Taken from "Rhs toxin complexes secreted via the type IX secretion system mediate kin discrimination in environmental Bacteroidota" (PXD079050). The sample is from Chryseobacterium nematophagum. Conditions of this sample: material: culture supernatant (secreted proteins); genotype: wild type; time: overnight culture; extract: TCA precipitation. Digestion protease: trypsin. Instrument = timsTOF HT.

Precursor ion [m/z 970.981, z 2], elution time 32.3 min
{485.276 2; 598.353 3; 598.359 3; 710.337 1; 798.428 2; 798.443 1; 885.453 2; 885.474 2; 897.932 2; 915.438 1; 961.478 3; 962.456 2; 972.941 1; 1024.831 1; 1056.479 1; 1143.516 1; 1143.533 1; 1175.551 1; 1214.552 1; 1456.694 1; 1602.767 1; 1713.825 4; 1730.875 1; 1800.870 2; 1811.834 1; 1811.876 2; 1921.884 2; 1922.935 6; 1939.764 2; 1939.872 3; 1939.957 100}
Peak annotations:
1056.479 → y8
1143.516 → y9 +S
1214.552 → y10 +A
1456.694 → y12 +IE
1713.825 → y14 +KE
485.276 → b4
598.353 → b5 +I
798.443 → b7 +EA
885.474 → b8 +S
897.932 → b15^2
962.456 → prec-NH3^2
Peptide: INKEIEASPYDEEYIK, high, 90%
Formula: C87H133N19O31
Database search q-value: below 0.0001
Neutral mass: 1939.947 Da
Residues whose order the peaks leave open: I1-N2, K3-E4, P9-I15